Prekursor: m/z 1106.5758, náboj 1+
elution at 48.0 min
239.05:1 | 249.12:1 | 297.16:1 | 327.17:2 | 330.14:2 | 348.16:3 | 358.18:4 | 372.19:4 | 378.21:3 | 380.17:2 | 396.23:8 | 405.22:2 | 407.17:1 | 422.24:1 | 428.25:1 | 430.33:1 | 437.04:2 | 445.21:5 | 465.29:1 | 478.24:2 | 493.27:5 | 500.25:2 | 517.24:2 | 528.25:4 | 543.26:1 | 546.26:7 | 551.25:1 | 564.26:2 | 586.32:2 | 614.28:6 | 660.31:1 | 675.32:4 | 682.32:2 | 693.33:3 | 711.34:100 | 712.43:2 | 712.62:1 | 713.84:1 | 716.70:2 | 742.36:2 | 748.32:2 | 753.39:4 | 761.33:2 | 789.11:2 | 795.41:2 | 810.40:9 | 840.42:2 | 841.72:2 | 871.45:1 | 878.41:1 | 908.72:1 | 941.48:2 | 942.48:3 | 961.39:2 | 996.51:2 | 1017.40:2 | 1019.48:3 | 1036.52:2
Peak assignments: y4 at 517.24, y5 at 614.28, y6 at 711.34, y7 at 810.40, b3 at 297.16, b4 at 396.23, b5 at 493.27, b7 at 753.39, b8 at 840.42, b9 at 941.48, y2-H2O at 249.12, y6-H2O at 693.33, a5 at 465.29, internal-PYS-H2O at 330.14, internal-PYS at 348.16, internal-PPY at 358.18, internal-PQVP at 422.24, internal-PPYS at 445.21, internal-PPYST at 546.26
Top hit: APQVPPYSTF
Match probability: 0.99
Runners-up: none close
Modifications: none
Calculated monoisotopic mass: 1105.5444 Da
Precursor error: +21.8 ppm
Backbone bonds with an ion: 7 of 9
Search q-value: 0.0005
Species: Homo sapiens
Neutral mass: 1105.569 Da
Residues whose order the peaks leave open: A1-Q3

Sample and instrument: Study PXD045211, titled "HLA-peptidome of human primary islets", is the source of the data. The biological source of the sample is Homo sapiens. Sample conditions: material: pancreatic islets; clinical group: non-diabetic donor; treatment: none (untreated); extract: HLA class I-bound peptides (W6/32 immunoprecipitation). Digestion: none; peptides measured without protease treatment. For these measurements the instrument was timsTOF SCP.